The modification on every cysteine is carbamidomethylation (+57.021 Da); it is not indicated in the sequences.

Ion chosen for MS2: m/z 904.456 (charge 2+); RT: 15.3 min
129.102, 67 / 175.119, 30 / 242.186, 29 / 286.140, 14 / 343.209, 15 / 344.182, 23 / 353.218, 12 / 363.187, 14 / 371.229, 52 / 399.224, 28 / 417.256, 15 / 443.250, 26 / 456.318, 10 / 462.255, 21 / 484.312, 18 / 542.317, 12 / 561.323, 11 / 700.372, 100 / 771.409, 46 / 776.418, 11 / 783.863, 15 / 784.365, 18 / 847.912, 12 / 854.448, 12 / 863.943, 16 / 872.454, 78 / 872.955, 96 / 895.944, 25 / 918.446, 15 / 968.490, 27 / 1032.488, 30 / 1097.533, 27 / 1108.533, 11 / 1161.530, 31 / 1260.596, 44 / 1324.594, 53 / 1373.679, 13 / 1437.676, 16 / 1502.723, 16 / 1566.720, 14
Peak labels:
175.12	y1
242.19	b2
353.22	b3-H2O
371.23	b3
417.26	y3
456.32	a4
484.31	b4
700.37	y6
771.41	y7
776.42	b6
783.86	y13²⁺
784.37	y13²⁺ M+1
847.91	y14²⁺
854.45	y8-CH4SO
872.45	b7-H2O
895.94	parent-NH3²⁺
918.45	y8
968.49	y9-CH4SO
1032.49	y9
1097.53	y10-CH4SO
1108.53	b9
1161.53	y10
1260.60	y11-CH4SO
1324.59	y11
1373.68	y12-CH4SO
1437.68	y12
1502.72	y13-CH4SO
1566.72	y13
Proposed peptide: LKEIYENM(ox)APGENKR
Estimated confidence: high
Lower-ranked matches: none close
Formula: C77H126N22O26S; Backbone bonds with an ion: 11 of 14; Organism: Homo sapiens; Observed mass: 1806.897 Da

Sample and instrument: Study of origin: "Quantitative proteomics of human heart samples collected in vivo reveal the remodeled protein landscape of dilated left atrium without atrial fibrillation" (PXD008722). Derived from Homo sapiens. Conditions of this sample: material: right atrium biopsy; clinical group: mitral valve regurgitation; fraction: 7. Cleavage enzyme: trypsin. Acquired on Q Exactive with HCD.